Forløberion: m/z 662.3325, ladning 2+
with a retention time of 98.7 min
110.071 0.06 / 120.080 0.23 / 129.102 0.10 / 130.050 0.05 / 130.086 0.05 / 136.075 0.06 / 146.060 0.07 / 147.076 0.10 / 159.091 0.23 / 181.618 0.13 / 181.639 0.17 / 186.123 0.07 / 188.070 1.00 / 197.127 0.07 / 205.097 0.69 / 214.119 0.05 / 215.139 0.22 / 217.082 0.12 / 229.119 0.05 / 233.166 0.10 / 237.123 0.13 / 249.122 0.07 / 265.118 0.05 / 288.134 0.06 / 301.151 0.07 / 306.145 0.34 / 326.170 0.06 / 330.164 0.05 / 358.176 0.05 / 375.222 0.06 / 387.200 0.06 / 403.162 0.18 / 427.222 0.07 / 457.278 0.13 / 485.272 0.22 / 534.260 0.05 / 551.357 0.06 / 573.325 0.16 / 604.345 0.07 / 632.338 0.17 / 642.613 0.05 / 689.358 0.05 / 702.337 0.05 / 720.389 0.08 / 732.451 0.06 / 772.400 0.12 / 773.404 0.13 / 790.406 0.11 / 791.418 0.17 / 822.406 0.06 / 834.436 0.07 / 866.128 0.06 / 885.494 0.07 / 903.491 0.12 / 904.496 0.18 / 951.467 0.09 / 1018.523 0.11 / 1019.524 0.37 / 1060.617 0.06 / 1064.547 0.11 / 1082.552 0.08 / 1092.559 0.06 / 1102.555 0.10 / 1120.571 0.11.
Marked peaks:
mz,ion
205.097,y1 +W
306.145,y2 +T
534.260,y4 +ID
186.123,b2 +KG
301.151,b3 +D
485.272,b5 +AI
632.338,b6 +F
689.358,b7 +G
790.406,b8 +T
903.491,b9 +I
1018.523,b10 +D
288.134,y2-H2O
403.162,y3-H2O
772.400,b8-H2O
387.200,b8-NH3(2+)
885.494,b9-H2O
1102.555,b11-NH3
457.278,a5
604.345,a6
330.164,int(TID)
120.080,imm F
159.091,imm W
Peptide: KGDAIFGTIDTW
Conf.: very high
Modifications: none | Elemental formula: C61H90N14O19 | Calculated monoisotopic mass: 1322.6507 Da | Mass error: -0.2 ppm | Matched intensity: 40% | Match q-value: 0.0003 | Measured neutral mass: 1322.650 Da | Cleavage: one end was not made by the enzyme | Residues whose order the peaks leave open: K1-G2, A4-I5

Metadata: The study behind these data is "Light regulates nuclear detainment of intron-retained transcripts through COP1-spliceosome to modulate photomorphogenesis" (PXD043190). The sample was prepared from Arabidopsis thaliana. Sample details: genotype: DCS2 overexpression (YFP tag); treatment: immunoprecipitation bait DCS2 (YFP tag). The protein sample was treated with trypsin for digestion. Fragment spectra were generated by HCD and measured on Orbitrap Fusion.